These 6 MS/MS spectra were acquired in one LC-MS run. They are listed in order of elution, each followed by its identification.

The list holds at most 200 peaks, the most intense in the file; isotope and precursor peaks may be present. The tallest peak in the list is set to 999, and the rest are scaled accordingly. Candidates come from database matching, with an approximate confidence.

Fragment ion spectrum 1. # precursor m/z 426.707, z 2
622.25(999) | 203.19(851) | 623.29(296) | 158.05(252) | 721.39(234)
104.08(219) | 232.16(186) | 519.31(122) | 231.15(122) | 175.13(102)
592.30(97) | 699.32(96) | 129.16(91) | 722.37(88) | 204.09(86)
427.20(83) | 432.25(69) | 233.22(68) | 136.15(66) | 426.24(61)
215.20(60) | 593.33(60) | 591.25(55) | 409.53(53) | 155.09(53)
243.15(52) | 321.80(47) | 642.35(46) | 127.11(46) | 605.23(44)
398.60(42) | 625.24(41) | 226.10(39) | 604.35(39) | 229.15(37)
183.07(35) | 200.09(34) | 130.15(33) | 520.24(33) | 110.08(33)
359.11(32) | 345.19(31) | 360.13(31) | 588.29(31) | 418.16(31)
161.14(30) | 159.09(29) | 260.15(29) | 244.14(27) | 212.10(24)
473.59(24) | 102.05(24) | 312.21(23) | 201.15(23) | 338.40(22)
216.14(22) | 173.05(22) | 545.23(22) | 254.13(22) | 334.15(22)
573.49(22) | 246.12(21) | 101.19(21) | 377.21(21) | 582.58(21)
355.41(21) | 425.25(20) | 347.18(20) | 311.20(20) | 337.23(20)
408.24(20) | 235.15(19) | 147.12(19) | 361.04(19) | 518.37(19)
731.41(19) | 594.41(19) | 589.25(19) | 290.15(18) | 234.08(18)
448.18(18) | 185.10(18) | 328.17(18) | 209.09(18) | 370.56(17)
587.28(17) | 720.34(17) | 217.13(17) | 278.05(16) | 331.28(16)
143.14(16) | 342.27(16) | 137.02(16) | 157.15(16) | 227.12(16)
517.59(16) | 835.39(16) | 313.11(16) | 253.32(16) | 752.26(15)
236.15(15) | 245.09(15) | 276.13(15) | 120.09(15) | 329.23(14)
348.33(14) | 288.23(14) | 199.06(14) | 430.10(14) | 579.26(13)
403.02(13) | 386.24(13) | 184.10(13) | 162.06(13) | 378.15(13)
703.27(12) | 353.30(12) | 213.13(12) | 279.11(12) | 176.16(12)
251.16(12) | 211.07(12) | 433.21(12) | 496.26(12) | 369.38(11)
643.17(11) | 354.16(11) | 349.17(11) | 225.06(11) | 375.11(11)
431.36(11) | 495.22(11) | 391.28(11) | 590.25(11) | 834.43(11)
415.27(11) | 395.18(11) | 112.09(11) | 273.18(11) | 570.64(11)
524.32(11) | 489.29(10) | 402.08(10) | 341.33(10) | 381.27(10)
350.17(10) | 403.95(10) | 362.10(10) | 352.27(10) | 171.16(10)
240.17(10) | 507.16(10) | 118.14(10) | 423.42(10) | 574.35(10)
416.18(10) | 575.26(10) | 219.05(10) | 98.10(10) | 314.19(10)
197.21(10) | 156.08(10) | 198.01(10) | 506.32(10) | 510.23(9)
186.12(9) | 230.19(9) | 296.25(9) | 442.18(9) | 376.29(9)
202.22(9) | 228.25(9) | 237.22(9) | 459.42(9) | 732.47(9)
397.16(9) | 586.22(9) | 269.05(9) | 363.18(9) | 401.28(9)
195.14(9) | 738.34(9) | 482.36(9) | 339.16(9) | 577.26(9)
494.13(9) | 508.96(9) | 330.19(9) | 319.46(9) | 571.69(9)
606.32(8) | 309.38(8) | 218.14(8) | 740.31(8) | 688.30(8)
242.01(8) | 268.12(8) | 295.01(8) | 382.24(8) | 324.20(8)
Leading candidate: MVCSSVAR 90%
Observed mass: 851.399 Da
Peak assignments: 158.05 y1-NH3, 175.13 y1, 203.19 a2, 229.15 y2-NH3, 231.15 b2, 246.12 y2, 334.15 b3, 345.19 y3, 432.25 y4, 433.21 y4 iso1, 519.31 y5, 520.24 y5 iso1, 604.35 y6-H2O, 622.25 y6, 623.29 y6 iso1, 721.39 y7, 722.37 y7 iso1

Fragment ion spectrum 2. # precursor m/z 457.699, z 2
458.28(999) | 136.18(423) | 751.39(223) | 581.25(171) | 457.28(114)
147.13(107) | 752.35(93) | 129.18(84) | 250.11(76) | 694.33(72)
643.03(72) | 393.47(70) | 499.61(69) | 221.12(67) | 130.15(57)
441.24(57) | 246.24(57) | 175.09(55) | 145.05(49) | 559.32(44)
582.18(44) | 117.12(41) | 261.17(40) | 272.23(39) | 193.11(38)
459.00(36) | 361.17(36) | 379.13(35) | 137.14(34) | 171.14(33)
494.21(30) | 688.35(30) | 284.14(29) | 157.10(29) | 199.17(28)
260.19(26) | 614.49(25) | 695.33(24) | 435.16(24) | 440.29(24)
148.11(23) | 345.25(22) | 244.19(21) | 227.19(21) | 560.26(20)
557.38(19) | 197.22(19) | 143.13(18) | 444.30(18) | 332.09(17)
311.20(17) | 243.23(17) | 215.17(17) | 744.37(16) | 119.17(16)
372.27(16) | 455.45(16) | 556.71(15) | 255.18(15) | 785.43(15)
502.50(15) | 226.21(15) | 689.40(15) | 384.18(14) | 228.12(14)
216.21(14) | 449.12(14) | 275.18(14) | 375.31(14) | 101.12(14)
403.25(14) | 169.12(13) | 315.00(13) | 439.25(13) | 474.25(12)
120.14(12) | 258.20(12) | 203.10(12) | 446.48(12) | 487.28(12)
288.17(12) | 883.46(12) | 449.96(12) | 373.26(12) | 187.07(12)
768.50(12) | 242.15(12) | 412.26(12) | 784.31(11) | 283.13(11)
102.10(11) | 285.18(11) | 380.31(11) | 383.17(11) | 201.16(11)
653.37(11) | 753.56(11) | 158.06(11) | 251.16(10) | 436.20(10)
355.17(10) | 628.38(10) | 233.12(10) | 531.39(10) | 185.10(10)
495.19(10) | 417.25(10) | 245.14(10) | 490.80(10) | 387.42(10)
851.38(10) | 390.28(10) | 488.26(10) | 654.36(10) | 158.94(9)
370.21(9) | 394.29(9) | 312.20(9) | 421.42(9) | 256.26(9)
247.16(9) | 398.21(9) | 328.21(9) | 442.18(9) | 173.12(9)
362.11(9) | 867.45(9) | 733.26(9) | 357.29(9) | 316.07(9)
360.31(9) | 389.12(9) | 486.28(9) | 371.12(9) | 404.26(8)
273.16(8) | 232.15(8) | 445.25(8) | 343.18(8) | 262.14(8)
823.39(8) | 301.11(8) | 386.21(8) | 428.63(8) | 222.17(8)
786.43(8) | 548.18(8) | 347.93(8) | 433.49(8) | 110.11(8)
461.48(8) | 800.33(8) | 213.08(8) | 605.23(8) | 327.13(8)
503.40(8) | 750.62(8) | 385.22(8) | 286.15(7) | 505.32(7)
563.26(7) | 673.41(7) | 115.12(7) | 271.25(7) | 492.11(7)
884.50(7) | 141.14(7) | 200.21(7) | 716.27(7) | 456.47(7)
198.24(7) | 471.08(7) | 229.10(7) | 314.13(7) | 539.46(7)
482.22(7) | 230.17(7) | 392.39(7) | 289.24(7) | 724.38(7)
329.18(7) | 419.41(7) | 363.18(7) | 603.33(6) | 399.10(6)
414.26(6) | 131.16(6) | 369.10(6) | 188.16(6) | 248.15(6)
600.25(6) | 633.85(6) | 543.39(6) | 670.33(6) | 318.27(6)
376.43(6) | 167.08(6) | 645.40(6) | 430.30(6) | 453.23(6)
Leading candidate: YGISDECK 90%
Observed mass: 913.383 Da
Peak assignments: 129.18 y1-H2O, 147.13 y1, 193.11 a2, 203.10 b2-H2O, 221.12 b2, 233.12 y2-NH3, 250.11 y2, 361.17 y3-H2O, 362.11 y3-H2O iso1, 379.13 y3, 380.31 y3 iso1, 403.25 b4-H2O, 494.21 y4, 495.19 y4 iso1, 581.25 y5, 582.18 y5 iso1, 694.33 y6, 695.33 y6 iso1, 751.39 y7, 752.35 y7 iso1

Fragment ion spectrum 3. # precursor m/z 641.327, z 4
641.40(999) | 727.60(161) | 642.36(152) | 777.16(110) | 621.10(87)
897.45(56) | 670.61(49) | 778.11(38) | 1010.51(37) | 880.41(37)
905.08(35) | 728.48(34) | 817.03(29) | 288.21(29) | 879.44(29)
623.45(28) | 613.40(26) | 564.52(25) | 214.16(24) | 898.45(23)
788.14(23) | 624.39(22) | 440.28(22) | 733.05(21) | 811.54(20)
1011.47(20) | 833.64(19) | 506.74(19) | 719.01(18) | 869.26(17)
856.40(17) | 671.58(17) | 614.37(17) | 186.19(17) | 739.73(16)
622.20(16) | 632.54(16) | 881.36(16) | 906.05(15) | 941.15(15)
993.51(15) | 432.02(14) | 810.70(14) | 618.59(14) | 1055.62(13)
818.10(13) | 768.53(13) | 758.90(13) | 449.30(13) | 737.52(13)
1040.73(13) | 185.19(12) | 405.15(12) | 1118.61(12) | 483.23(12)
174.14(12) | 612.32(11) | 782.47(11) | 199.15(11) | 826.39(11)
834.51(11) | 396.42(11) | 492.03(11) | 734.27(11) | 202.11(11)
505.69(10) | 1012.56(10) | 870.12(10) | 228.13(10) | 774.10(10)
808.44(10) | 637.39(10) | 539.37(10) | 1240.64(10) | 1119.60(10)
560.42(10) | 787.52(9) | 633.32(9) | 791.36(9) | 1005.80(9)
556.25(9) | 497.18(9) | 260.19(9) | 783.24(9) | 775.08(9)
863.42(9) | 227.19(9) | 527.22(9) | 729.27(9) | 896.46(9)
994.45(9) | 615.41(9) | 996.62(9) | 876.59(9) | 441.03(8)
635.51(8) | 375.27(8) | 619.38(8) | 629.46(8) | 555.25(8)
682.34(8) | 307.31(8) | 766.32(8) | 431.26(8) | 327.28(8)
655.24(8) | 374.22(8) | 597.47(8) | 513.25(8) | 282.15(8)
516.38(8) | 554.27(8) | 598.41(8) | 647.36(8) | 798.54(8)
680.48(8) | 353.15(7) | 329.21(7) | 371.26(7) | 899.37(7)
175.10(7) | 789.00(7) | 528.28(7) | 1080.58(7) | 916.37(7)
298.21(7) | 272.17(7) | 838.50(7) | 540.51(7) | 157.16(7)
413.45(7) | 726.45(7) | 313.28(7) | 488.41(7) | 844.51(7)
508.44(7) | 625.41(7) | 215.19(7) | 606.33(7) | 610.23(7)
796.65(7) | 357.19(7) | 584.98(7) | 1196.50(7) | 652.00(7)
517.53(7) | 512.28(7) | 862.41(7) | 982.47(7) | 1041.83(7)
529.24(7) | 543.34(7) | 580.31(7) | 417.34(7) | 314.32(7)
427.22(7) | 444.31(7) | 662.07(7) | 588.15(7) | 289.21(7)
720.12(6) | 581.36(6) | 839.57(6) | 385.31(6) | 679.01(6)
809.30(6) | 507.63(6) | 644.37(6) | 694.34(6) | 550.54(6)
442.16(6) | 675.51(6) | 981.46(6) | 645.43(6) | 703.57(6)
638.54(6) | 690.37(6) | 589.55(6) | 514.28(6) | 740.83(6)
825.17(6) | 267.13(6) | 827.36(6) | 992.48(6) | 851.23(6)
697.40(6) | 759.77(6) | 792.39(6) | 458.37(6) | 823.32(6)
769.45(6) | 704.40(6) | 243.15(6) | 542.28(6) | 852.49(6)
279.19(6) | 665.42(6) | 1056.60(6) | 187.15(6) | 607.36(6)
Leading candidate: NSSGHAQGSAIVNVLDRPGPCQNLK 90%
Observed mass: 2561.279 Da
Peak assignments: 202.11 b2, 260.19 y2, 374.22 y3, 483.23 b5, 506.74 y9++, 554.27 b6, 564.52 y10++, 621.10 y11++ or b19+++, 682.34 b7, 727.60 y13++, 777.16 y14++, 788.14 y23+++, 817.03 y24+++, 826.39 b9, 827.36 b9 iso1, 833.64 y15++, 856.40 y8, 869.26 y16++, 879.44 b10-H2O, 880.41 b10-NH3, 881.36 b10-NH3 iso1, 897.45 b10, 898.45 b10 iso1, 941.15 y18++, 993.51 b11-NH3, 994.45 b11-NH3 iso1, 1010.51 b11, 1011.47 b11 iso1, 1240.64 y11

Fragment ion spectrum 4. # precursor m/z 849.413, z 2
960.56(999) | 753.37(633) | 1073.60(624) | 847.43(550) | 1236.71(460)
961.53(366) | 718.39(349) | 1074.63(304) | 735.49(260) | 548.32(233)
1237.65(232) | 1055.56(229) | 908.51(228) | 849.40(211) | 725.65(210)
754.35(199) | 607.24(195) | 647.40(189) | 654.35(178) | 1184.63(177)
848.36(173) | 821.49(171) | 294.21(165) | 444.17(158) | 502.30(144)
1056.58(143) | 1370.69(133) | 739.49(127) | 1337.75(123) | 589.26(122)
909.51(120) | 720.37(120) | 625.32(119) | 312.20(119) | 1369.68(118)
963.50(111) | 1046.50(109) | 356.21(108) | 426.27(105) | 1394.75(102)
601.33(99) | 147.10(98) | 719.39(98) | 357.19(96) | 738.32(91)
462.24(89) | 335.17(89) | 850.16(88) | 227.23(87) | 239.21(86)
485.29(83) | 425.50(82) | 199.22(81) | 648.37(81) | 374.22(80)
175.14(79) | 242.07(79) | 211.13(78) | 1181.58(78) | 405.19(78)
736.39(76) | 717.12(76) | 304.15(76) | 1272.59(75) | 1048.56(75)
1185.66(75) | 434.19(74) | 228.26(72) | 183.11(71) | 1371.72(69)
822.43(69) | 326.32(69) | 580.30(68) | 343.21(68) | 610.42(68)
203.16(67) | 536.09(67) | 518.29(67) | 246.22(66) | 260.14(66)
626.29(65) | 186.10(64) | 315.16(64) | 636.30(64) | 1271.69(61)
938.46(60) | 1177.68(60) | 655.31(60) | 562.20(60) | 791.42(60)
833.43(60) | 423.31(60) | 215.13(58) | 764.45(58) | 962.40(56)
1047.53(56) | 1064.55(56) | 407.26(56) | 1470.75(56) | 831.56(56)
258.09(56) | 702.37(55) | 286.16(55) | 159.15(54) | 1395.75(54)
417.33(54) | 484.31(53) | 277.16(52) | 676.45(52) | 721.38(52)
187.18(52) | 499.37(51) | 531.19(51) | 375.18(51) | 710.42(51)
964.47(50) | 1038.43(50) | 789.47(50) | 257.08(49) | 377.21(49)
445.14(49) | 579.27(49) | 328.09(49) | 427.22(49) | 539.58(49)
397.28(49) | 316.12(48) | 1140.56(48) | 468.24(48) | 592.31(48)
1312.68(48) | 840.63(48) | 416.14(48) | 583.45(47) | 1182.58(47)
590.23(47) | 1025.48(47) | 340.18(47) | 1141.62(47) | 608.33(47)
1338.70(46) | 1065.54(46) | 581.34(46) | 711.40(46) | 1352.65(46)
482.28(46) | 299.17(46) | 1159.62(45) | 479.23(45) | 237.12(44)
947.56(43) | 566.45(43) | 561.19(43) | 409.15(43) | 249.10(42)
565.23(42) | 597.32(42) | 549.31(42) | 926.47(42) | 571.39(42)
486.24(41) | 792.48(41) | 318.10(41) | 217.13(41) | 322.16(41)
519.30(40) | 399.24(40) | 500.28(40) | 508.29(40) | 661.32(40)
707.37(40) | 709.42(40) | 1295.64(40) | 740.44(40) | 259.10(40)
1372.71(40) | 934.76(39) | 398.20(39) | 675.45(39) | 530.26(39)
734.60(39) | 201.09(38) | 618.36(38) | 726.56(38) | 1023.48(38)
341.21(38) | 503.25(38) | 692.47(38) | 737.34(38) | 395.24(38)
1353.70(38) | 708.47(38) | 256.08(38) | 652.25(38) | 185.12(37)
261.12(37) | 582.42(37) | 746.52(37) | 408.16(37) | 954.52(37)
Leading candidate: SDTGTYIIEAVNVCGR 90%
Observed mass: 1696.811 Da
Peak assignments: 185.12 b2-H2O, 203.16 b2, 215.13 y2-NH3, 286.16 b3-H2O, 304.15 b3, 335.17 y3, 343.21 b4-H2O, 444.17 b5-H2O, 445.14 b5-H2O iso1, 462.24 b5, 530.26 y5-H2O, 548.32 y5, 549.31 y5 iso1, 597.32 a6, 607.24 b6-H2O, 608.33 b6-H2O iso1, 625.32 b6, 626.29 b6 iso1, 647.40 y6, 648.37 y6 iso1, 710.42 a7, 718.39 y7, 719.39 y7 iso1, 720.37 b7-H2O, 721.38 b7-H2O iso1, 738.32 b7, 833.43 b8-H2O, 960.56 y9, 961.53 y9 iso1, 1073.60 y10, 1074.63 y10 iso1, 1236.71 y11, 1237.65 y11 iso1, 1337.75 y12, 1338.70 y12 iso1, 1394.75 y13, 1395.75 y13 iso1

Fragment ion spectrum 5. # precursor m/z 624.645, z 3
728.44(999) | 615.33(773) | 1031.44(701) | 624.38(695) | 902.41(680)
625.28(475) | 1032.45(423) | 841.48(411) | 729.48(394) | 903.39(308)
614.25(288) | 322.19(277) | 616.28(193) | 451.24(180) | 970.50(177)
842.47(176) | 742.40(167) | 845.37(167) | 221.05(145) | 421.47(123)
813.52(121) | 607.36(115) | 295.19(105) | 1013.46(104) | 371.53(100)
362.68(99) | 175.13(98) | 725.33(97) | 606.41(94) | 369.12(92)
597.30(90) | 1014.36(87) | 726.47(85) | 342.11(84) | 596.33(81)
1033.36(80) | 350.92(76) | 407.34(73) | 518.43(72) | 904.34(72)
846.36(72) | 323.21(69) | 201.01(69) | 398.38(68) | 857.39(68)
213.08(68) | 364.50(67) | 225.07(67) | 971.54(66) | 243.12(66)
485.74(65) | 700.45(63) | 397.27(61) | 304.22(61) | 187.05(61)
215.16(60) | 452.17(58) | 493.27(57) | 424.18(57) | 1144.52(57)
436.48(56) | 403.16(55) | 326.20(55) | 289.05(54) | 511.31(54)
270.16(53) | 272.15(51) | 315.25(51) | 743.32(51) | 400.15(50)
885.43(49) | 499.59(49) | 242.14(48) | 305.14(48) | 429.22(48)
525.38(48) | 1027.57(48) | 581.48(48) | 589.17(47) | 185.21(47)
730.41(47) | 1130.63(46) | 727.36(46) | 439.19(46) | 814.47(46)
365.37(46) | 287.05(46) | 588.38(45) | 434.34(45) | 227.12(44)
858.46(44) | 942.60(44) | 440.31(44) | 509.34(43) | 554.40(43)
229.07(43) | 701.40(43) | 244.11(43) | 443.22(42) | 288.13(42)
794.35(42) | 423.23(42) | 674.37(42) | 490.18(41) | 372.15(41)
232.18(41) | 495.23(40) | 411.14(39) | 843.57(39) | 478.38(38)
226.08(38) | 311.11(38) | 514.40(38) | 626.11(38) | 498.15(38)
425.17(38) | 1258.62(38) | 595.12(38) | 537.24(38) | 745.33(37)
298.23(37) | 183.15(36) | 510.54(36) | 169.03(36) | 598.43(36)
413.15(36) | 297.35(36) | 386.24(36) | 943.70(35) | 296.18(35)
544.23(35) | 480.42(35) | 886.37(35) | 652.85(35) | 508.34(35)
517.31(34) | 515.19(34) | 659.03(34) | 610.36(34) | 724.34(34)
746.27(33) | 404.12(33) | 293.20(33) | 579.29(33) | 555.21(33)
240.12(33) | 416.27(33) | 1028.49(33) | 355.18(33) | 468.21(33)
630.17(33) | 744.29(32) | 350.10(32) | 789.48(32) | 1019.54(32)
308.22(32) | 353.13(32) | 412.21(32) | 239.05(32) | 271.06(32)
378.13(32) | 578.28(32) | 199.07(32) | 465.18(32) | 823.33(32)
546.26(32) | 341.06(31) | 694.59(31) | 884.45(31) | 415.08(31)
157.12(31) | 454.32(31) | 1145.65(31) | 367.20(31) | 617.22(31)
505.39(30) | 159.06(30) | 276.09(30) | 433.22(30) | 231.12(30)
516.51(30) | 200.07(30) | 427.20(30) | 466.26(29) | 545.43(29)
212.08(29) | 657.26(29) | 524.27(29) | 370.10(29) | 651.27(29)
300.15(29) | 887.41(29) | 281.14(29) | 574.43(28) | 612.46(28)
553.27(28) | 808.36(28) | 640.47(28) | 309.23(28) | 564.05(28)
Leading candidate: FRVPDLLEGCQYEFR 90%
Observed mass: 1870.913 Da
Peak assignments: 175.13 y1, 322.19 y2, 421.47 b7++, 451.24 y3, 452.17 y3 iso1, 596.33 y4-H2O, 597.30 b5-H2O or y4-NH3, 614.25 y4, 615.33 b5, 616.28 b5 iso1, 725.33 y5-NH3, 728.44 b6, 729.48 b6 iso1, 742.40 y5, 743.32 y5 iso1, 813.52 a7, 841.48 b7, 842.47 b7 iso1, 845.37 y6, 846.36 y6 iso1, 902.41 y7, 903.39 y7 iso1, 970.50 b8, 971.54 b8 iso1, 1013.46 y8-H2O, 1027.57 b9, 1028.49 b9 iso1, 1031.44 y8, 1032.45 y8 iso1, 1130.63 b10, 1144.52 y9, 1145.65 y9 iso1, 1258.62 b11

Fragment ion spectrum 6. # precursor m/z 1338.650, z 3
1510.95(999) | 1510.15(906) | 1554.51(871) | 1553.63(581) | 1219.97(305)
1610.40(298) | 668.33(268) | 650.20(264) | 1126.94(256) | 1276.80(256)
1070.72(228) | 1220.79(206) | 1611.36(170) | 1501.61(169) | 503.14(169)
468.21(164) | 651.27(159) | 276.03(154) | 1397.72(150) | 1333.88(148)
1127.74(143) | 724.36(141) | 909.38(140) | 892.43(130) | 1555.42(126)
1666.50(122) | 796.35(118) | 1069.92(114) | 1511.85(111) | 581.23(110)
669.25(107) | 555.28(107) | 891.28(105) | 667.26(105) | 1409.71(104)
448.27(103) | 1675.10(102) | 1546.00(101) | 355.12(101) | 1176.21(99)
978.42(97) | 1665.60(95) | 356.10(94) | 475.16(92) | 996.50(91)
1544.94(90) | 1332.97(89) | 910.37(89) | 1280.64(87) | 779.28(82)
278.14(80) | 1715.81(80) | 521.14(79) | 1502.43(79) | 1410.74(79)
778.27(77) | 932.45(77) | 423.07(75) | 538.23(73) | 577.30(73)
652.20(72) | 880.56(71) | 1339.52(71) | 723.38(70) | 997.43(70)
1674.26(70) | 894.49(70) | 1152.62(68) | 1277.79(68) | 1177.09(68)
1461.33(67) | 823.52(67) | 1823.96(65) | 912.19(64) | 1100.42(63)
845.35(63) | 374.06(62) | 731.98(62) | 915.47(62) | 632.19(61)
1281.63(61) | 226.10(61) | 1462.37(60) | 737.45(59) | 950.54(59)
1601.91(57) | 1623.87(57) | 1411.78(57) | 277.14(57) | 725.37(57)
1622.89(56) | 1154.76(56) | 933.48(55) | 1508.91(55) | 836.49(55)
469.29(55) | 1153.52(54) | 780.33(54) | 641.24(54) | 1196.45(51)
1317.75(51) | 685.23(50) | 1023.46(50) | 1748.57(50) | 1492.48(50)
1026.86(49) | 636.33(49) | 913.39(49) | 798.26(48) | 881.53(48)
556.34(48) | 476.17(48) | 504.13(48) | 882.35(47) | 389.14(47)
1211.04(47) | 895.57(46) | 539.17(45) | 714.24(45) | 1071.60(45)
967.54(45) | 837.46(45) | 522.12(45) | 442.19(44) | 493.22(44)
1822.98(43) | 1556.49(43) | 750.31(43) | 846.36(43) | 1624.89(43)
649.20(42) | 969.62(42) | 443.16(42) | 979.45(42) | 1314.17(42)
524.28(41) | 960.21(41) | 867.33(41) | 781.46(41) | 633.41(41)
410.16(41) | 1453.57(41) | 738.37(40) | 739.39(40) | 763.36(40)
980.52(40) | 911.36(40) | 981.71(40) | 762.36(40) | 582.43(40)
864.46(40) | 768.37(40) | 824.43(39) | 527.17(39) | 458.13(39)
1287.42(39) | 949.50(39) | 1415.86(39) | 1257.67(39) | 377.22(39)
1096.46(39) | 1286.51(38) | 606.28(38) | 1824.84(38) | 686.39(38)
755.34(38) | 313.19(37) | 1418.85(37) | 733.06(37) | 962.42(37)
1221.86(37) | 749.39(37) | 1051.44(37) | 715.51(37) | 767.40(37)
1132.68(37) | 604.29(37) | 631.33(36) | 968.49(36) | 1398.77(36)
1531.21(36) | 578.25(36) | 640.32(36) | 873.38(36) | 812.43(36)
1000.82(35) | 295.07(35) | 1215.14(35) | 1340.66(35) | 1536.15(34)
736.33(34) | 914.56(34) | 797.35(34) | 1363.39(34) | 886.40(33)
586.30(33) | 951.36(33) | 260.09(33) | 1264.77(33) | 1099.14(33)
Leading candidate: EEDFM[Oxidation]QLSPQELISVISNDSLNVEKEEAVFEAVMK 99%
Modified residues: oxidation on M5 | Calculated monoisotopic mass: 4012.9173 Da | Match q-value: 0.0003 | Observed mass: 4012.928 Da | Residues the ladder does not order: E1-D3, P9-I13, S17-D19, S20-L21, M34-K35
Peak assignments: 278.14 y2, 374.06 b3, 377.22 y3, 448.27 y4, 503.14 b4-H2O, 504.13 b4-H2O iso1, 521.14 b4, 577.30 y5, 578.25 y5 iso1, 650.20 b5-H2O, 668.33 b5, 669.25 b5 iso1, 724.36 y6, 725.37 y6 iso1, 779.28 b6-NH3, 780.33 b6-NH3 iso1, 796.35 b6, 797.35 b6 iso1, 823.52 y7, 824.43 y7 iso1, 891.28 b7-H2O, 892.43 b7-NH3, 894.49 y8, 895.57 y8 iso1, 909.38 b7, 910.37 b7 iso1, 978.42 b8-H2O, 996.50 b8, 997.43 b8 iso1, 1023.46 y9, 1069.92 y19++, 1126.94 y20++, 1152.62 y10, 1153.52 y10 iso1, 1176.21 y21++, 1219.97 y22++, 1280.64 y11, 1281.63 y11 iso1, 1409.71 y12, 1410.74 y12 iso1, 1508.91 y13, 1510.15 y27++, 1553.63 y28++, 1622.89 y14, 1623.87 y14 iso1, 1822.98 y16

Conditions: The sample analysed here came from Homo sapiens. Digested with trypsin. Spectra were recorded on Orbitrap Fusion Lumos using HCD fragmentation. Expect fragment mass errors of up to 0.5 m/z.